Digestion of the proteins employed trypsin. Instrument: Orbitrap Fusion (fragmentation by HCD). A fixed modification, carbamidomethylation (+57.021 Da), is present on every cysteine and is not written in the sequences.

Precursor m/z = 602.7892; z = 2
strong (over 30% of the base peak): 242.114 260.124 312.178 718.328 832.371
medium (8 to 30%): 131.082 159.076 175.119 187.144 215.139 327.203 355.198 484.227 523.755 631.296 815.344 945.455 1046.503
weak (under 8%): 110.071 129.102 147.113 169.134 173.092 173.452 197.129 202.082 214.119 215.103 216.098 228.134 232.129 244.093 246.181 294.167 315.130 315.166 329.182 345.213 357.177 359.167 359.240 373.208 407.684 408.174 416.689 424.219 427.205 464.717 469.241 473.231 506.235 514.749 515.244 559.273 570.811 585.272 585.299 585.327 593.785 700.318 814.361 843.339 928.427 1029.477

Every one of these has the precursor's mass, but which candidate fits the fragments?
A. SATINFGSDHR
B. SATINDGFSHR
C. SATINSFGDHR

Choice C (SATINSFGDHR). For the b and y ions, the match counts are 14 for A, 13 for B and 16 for C.

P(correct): 99%
Assignments: 110.071: imm H; 131.082: a2+; 159.076: b2+; 173.092: AT internal; 175.119: y1+; 187.144: TI-CO internal; 197.129: TI-H2O internal; 202.082: NS internal; 215.139: TI internal; 228.134: IN internal; 232.129: a3+; 242.114: b3-H2O+; 260.124: b3+; 294.167: y2-H2O+; 312.178: y2+; 315.166: INS internal; 329.182: TIN internal; 345.213: a4+; 355.198: b4-H2O+; 373.208: b4+; 407.684: y7-H2O++; 408.174: y7-NH3++; 416.689: y7++; 427.205: y3+; 464.717: y8-NH3++; 469.241: b5-H2O+; 473.231: y8++; 484.227: y4+; 514.749: y9-H2O++; 515.244: y9-NH3++; 523.755: y9++; 559.273: y10++; 593.785: prec-H2O++; 631.296: y5+; 700.318: y6-H2O+; 718.328: y6+; 814.361: y7-H2O+; 815.344: y7-NH3+; 832.371: y7+; 928.427: y8-NH3+; 945.455: y8+; 1029.477: y9-NH3+; 1046.503: y9+